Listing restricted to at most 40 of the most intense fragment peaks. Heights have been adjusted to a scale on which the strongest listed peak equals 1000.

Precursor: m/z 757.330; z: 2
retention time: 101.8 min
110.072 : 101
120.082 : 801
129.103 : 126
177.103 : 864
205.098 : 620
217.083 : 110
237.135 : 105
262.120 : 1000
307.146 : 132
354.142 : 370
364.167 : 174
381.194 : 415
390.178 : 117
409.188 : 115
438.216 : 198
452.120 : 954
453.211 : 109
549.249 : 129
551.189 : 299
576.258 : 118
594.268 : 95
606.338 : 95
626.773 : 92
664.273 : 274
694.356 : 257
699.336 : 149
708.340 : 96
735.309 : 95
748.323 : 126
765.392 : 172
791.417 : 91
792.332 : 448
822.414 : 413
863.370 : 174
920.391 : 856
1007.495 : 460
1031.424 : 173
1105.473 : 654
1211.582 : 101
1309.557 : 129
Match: GFGFGQGAGALVHS(+79.97)E (confidence 99%)
Monoisotopic mass: 1512.6399 Da; Intensity explained: 91%; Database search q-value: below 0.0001; Protein: Cysteine and glycine-rich protein 1 (CSRP1, P21291); Location: 179-193; Organism: Homo sapiens; Observed mass: 1512.645 Da; Stretches of unproven order: G1-F2, G5-Q6, H13-E15
Marked peaks: b3 (262.120), y3 (452.120), a2 (177.103), y9 (920.391), immonium F (120.082), y11 (1105.473), b2 (205.098), y11-H3PO4 (1007.495), y7 (792.332), a4 (381.194), y9-H3PO4 (822.414), y3-H3PO4 (354.142), y4 (551.189), y5 (664.273), y7-H3PO4 (694.356), y8 (863.370), y10-NH3 (1031.424), y8-H3PO4 (765.392), y13 (1309.557), parent-H2O²⁺ (748.323), b6-H2O (576.258), internal-GFGQ (390.178), b4 (409.188), y2-H3PO4 (217.083), y4-H3PO4 (453.211), internal-VH (237.135), immonium H (110.072), y13-H3PO4 (1211.582), parent-H3PO4²⁺ (708.340), y6 (735.309), b6 (594.268), y12²⁺ (626.773)

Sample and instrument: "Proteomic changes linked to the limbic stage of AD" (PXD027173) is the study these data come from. The sample derives from Homo sapiens. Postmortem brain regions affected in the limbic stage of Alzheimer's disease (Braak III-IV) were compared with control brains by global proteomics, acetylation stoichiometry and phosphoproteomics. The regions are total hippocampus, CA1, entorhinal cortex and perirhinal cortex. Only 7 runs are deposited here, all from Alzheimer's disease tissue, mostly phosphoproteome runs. Sample details: material: brain tissue, perirhinal cortex; clinical group: Alzheimer's disease (Braak stage III-IV); extract: Fe(III)-IMAC phosphopeptide enrichment. Proteins were digested with trypsin. Mass spectrometer Q Exactive HF, fragmentation HCD.